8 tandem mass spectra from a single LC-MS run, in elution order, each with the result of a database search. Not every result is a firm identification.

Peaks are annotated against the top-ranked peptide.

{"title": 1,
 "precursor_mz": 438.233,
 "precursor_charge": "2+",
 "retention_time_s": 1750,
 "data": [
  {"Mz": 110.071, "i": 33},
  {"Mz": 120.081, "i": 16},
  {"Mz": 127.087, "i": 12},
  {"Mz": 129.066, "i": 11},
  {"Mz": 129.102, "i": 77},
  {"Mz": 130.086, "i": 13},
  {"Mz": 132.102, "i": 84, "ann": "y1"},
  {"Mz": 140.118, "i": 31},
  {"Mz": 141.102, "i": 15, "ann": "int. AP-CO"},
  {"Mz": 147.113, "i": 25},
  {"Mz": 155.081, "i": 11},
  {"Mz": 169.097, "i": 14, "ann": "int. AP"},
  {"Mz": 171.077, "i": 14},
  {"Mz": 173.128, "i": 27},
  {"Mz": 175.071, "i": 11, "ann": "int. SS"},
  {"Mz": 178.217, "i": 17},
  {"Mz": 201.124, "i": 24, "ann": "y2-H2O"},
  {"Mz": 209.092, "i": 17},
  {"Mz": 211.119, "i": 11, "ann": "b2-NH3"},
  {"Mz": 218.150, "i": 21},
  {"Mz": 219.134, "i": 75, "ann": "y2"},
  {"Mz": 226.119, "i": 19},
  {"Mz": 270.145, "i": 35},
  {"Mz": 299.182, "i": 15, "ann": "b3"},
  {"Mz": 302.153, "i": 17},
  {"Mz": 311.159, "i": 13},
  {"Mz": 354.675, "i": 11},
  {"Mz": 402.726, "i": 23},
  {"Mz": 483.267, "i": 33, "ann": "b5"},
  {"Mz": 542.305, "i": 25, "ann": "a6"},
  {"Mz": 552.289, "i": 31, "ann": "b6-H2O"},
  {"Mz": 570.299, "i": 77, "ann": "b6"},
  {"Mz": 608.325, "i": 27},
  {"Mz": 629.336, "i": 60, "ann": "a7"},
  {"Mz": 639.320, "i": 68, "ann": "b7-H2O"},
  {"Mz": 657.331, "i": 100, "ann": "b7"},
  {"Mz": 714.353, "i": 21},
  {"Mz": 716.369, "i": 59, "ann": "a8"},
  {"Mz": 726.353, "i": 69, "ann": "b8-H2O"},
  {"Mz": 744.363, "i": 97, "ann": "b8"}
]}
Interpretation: ARAPSSSSL
Estimated confidence: 95%

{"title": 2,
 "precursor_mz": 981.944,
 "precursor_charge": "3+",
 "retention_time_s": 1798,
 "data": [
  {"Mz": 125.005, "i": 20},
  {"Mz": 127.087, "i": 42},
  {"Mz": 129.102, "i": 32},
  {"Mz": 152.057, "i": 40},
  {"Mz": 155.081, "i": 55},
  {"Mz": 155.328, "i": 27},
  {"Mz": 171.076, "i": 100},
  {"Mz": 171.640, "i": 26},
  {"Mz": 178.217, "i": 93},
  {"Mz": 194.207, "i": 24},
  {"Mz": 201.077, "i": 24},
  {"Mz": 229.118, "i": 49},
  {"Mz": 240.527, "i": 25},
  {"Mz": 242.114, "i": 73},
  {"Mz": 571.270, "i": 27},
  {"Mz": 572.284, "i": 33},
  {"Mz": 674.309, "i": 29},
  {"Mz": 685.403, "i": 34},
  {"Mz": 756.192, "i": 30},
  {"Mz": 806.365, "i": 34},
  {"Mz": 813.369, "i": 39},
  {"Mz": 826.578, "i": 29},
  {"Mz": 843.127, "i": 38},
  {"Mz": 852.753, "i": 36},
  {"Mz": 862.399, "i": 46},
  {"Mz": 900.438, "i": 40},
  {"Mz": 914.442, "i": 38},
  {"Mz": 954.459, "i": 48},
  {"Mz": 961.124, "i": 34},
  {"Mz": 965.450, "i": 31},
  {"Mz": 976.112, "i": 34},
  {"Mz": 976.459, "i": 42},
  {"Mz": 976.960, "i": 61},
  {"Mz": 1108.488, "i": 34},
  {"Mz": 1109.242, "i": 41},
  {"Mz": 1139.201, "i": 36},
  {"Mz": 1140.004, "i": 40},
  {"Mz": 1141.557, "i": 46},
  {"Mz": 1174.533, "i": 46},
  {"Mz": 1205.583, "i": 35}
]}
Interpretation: not identified

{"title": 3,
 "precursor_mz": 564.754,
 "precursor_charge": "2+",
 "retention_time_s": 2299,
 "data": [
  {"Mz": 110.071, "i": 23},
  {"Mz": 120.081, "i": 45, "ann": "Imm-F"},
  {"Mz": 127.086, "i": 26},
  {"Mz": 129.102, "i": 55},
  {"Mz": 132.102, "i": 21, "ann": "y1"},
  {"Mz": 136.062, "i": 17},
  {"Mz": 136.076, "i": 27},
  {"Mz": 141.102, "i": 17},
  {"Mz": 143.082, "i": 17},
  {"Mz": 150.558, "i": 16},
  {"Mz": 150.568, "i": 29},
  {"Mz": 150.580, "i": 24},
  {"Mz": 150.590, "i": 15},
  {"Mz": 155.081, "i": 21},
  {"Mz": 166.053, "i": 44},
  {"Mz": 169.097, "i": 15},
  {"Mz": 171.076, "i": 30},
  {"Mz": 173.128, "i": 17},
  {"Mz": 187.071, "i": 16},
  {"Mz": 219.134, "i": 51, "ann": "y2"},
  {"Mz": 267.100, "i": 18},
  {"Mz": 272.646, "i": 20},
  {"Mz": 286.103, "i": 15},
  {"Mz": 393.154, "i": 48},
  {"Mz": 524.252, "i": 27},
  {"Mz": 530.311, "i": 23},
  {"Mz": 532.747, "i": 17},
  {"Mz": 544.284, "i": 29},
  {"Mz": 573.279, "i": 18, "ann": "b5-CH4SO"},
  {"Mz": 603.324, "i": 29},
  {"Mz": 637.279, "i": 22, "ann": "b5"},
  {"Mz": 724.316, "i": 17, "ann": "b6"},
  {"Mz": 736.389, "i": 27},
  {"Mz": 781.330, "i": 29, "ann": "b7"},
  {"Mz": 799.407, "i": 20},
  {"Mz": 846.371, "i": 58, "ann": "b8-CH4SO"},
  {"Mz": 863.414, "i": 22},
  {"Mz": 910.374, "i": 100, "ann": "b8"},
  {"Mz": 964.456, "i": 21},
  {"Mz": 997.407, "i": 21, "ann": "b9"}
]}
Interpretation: FRM[Oxidation]ADSGESL
Estimated confidence: 90%

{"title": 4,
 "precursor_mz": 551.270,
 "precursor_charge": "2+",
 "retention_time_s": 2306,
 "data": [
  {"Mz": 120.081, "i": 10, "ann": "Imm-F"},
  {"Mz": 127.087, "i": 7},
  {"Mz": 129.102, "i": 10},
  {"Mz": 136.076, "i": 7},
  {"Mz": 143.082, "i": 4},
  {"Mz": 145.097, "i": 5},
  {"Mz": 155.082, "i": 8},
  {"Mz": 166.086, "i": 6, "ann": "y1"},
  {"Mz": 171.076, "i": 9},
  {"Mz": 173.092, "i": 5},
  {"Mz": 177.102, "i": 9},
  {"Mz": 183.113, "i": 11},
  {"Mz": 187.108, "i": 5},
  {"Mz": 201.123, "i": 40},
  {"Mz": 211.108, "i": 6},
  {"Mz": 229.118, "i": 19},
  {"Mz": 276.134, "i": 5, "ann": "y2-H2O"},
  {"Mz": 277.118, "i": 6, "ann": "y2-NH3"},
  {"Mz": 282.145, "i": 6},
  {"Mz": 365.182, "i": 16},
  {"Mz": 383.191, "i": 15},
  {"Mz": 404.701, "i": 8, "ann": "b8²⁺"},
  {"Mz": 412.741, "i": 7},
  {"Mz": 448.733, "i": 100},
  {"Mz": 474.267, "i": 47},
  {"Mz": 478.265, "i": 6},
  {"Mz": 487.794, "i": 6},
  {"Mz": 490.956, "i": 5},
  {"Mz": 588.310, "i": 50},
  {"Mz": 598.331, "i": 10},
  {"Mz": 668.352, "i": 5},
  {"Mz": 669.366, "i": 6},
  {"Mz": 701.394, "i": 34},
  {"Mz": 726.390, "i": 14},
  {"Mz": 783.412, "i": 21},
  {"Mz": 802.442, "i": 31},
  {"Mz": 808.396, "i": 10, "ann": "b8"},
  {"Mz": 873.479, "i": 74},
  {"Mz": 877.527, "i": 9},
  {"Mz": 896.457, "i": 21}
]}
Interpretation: SPIHSTGQQF
Estimated confidence: 45%
Probable second peptide in the scan: EVATLNPTTR/2 at m/z 551.30, with b2 229.118, y4 474.267, y5 588.310, y6 701.394, y7 802.442, y8 873.479

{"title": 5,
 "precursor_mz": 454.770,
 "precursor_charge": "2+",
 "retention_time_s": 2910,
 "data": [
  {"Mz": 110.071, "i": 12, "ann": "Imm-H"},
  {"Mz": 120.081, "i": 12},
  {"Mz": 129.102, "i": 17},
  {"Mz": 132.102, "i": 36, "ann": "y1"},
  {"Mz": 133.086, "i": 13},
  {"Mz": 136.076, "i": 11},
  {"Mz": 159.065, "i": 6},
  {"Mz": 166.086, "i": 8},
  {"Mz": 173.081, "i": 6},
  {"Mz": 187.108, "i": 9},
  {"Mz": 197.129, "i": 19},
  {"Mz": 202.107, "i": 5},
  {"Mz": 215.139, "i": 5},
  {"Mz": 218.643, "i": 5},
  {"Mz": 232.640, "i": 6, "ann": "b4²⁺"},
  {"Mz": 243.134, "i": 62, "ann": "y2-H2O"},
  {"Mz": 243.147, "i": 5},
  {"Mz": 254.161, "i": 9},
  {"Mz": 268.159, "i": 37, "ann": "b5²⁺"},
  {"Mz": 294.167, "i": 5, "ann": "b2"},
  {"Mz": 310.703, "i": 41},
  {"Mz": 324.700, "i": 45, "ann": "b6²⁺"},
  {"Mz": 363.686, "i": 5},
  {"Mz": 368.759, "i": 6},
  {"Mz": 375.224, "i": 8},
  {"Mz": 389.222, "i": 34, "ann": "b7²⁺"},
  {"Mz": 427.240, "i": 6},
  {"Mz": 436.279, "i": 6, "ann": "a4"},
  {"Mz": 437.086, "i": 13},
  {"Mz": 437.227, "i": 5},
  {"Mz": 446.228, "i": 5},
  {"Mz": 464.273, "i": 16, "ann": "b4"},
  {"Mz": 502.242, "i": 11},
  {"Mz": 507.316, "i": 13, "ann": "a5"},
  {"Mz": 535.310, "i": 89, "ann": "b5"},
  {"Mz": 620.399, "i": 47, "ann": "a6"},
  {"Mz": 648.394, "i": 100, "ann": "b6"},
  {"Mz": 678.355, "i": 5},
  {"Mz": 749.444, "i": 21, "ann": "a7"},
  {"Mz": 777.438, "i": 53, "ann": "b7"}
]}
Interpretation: HRAVALEL
Estimated confidence: 70%

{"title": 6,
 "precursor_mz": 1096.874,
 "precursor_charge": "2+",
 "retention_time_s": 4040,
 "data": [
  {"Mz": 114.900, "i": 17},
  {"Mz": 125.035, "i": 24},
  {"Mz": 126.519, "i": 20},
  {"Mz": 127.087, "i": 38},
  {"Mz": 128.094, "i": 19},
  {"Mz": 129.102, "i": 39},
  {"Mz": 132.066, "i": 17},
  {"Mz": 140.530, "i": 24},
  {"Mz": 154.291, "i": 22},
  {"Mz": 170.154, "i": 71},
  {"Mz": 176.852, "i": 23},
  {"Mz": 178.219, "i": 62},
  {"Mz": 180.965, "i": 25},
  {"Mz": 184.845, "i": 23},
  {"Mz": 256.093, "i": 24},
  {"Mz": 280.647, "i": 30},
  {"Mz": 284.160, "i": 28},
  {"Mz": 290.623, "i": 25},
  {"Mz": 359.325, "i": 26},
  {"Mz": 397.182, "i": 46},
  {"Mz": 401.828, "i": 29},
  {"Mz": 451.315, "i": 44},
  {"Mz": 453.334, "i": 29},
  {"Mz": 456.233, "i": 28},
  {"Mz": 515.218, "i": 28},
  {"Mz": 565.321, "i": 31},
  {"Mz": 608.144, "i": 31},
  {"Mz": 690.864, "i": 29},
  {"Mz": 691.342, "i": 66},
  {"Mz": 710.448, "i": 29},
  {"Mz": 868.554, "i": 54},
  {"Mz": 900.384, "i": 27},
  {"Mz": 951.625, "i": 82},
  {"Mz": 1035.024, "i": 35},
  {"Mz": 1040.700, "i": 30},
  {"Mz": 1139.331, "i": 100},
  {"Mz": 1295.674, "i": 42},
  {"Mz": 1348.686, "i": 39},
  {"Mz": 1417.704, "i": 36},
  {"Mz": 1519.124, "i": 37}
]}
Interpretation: no peptide assigned

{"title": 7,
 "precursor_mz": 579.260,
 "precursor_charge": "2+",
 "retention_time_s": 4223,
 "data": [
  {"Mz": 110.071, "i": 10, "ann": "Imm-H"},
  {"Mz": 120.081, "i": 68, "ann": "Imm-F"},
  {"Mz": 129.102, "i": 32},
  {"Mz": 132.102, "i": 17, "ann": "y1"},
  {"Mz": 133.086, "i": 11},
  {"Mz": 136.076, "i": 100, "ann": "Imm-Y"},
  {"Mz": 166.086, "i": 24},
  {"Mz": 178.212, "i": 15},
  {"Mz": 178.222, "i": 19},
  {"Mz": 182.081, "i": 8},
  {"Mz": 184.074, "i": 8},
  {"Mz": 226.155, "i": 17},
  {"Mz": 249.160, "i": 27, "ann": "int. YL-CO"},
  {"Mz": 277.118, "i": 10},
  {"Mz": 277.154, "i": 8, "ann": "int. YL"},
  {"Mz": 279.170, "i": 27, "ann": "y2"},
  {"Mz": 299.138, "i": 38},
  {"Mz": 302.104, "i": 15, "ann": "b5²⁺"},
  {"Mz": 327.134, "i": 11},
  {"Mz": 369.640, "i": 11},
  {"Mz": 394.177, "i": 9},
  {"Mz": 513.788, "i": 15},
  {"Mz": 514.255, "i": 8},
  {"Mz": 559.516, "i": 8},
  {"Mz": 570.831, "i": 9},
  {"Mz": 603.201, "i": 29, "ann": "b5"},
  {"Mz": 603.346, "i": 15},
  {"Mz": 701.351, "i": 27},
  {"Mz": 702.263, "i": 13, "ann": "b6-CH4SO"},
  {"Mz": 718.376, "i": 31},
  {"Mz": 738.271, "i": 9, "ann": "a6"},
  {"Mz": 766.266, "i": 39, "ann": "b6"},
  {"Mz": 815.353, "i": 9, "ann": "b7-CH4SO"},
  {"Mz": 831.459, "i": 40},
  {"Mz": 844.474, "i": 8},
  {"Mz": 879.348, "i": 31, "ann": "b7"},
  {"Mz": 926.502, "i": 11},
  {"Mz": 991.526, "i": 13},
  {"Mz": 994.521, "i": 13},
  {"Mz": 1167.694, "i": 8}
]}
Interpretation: CTM[Oxidation]HNYLFL
Estimated confidence: 80%

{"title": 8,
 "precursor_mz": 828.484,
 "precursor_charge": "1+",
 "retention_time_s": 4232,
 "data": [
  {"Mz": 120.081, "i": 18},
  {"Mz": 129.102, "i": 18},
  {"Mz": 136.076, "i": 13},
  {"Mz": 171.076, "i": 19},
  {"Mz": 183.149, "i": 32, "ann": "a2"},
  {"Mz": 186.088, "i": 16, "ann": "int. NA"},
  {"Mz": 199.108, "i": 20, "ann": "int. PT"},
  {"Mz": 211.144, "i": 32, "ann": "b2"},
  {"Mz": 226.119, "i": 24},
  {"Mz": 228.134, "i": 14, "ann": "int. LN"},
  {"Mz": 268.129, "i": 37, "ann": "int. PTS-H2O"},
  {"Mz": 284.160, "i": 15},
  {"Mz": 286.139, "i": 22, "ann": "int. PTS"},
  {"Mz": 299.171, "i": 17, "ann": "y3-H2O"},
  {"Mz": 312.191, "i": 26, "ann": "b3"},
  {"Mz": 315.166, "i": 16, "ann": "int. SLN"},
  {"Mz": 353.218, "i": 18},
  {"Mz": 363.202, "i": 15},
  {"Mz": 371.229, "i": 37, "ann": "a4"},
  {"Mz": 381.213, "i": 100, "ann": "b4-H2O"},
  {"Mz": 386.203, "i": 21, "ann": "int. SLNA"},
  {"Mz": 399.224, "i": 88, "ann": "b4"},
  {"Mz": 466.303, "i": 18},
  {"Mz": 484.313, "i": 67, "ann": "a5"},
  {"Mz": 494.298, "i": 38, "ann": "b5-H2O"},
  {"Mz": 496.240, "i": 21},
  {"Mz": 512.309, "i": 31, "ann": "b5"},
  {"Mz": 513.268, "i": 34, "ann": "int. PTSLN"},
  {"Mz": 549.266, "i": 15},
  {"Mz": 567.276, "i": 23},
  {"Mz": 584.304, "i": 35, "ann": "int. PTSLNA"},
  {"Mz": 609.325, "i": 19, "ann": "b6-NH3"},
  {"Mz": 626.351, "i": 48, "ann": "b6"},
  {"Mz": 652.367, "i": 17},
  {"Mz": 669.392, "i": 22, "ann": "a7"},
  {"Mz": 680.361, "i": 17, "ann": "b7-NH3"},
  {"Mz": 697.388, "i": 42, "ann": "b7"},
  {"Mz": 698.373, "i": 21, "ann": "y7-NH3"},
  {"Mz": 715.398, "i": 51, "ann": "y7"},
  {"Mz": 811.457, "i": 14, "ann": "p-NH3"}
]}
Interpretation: LPTSLNAL
Estimated confidence: 90%
Close rivals: LPTSINAI (10%)

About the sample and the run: The sample under study is from Homo sapiens. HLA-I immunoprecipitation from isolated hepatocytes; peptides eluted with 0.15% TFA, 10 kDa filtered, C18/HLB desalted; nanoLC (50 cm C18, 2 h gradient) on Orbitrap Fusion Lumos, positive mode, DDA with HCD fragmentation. The sample: extract: HLA-I bound peptides (immunoprecipitation). Prep note: protease digestion skipped. Spectra from Orbitrap Fusion Lumos, fragmentation method HCD.